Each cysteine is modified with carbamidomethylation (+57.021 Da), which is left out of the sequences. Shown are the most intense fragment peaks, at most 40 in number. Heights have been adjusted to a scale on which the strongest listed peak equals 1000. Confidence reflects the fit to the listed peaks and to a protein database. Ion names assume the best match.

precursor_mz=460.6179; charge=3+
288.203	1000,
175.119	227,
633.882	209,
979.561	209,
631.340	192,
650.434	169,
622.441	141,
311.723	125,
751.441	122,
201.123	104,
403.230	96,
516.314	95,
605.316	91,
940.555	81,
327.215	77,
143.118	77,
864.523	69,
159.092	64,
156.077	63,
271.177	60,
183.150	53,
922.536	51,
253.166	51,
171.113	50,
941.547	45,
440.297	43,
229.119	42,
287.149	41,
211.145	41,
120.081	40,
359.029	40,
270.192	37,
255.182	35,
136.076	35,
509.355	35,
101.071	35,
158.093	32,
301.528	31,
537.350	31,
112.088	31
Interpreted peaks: 112.088 -> R-NH3 immonium; 143.118 -> a2; 158.093 -> y1-NH3; 171.113 -> b2; 175.119 -> y1; 183.150 -> int(PL-CO); 201.123 -> int(DL-CO); 211.145 -> int(PL); 229.119 -> int(DL); 270.192 -> y2-H2O; 271.177 -> y2-NH3; 288.203 -> y2; 327.215 -> int(GLR); 403.230 -> y3; 440.297 -> b4; 509.355 -> a5; 516.314 -> y4; 537.350 -> b5; 622.441 -> a6; 631.340 -> y5; 633.882 -> y11++; 650.434 -> b6; 864.523 -> b8; 922.536 -> y8-H2O; 940.555 -> y8
Sequence: LGLRPLVDLDLR
Confidence in the match: 99%
Other possibilities: none
Calculated mass: 1378.8296 Da
Matched intensity: 75%
Bond coverage: 10 of 11
Neutral mass: 1378.832 Da

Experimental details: The biological source of the sample is Streptomyces peucetius subsp. caesius. The protease used was trypsin. Note that the data were acquired on Q Exactive HF with HCD fragmentation.